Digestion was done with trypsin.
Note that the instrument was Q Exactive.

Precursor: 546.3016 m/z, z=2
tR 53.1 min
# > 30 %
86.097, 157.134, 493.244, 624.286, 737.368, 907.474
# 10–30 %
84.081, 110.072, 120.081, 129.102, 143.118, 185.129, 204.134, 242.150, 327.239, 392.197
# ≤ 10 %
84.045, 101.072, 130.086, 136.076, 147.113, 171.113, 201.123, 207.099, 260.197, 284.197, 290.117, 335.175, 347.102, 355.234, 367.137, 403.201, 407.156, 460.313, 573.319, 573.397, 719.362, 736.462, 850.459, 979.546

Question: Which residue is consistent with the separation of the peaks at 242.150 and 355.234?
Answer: The spacing comes out at 113.084. That corresponds to leucine or isoleucine (L/I), residue mass 113.084.

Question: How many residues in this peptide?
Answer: A total of 11 residues.

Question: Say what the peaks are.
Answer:
y1 +K	147.113
y2 +G	204.134
y3 +M	335.175
y4 +G	392.197
y5 +T	493.244
y6 +M	624.286
y7 +I	737.368
y8 +I	850.459
y9 +G	907.474
b2 +AL	185.129
b3 +G	242.150
b4 +I	355.234
y1-H2O	129.102
y1-NH3	130.086
y7-H2O	719.362
a2	157.134
a4	327.239
LG-CO internal	143.118
LG internal	171.113
LGI internal	284.197
MTG internal	290.117
IMTG internal	403.201
immonium K-NH3	84.081
immonium L/I	86.097

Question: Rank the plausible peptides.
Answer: ALGIIMTGMGK, near certain
Further peaks fit a co-eluting peptide: IDQYISILK (2+, m/z 546.82): y2 260.197, y4 460.313, y5 573.397, y6 736.462, y8 979.546